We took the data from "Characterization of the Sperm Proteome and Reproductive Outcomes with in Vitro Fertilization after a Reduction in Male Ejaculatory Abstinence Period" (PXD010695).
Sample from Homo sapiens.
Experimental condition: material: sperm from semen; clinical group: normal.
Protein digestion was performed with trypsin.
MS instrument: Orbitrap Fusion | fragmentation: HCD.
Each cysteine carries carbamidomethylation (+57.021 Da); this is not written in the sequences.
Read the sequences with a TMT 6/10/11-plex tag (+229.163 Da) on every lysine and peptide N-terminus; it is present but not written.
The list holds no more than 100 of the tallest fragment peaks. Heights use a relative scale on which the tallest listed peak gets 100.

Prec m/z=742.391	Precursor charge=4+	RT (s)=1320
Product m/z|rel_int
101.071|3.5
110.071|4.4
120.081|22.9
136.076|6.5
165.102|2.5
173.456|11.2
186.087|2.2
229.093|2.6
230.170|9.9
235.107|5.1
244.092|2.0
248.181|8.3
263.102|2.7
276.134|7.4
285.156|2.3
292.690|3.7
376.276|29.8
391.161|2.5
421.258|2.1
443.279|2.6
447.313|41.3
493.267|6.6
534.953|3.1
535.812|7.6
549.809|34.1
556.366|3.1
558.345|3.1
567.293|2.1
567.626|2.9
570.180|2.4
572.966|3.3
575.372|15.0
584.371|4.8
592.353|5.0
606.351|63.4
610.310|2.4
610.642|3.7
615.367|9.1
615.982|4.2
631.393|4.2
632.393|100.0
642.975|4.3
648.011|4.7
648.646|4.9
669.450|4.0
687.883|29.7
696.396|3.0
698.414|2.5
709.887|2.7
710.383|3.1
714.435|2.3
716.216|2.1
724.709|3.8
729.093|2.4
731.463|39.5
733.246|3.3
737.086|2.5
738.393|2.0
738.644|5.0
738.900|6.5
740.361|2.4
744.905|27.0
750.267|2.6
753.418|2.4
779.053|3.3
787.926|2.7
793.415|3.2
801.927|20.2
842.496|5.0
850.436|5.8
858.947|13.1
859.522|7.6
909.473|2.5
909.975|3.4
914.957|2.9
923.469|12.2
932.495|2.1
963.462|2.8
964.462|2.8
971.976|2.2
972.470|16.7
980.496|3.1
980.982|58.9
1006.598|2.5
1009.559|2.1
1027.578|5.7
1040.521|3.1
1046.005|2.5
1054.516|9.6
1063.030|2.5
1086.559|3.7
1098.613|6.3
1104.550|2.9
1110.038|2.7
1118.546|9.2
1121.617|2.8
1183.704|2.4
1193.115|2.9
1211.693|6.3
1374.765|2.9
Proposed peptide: TSRPENAIIYNNNEDFQVGQAK
Reliability: 0.99
Modifications: only the fixed ones; Theoretical neutral mass: 2965.5299 Da; Bonds covered: 16 of 21; From protein: Transketolase (TKT, P29401); Residues: 472-493; Order taken from the database: T1-S2, R3-A7
Peak identities:
101.07	Q immonium
120.08	F immonium
136.08	Y immonium
186.09	internal-NA
229.09	internal-NN
230.17	whole tag
235.11	internal-DF-CO
244.09	internal-EN
263.10	internal-DF
276.13	internal-FQ
285.16	internal-QVG
376.28	y1
391.16	internal-DFQ
447.31	y2
493.27	b7^2
549.81	b8^2
558.35	y3-NH3
575.37	y3
606.35	b9^2
615.37	y4-NH3
632.39	y4
687.88	b10^2
714.44	y5-NH3
731.46	y5
744.91	b11^2
793.42	b12-NH3^2
801.93	b12^2
842.50	y6-NH3
850.44	y20^3
858.95	b13^2
859.52	y6
914.96	b14-NH3^2
923.47	b14^2
971.98	b15-H2O^2
972.47	b15-NH3^2
980.98	b15^2
1006.60	y7
1046.01	b16-NH3^2
1054.52	b16^2
1098.61	b8
1110.04	b17-NH3^2
1118.55	b17^2
1121.62	y8
1183.70	a9
1211.69	b9
1374.77	b10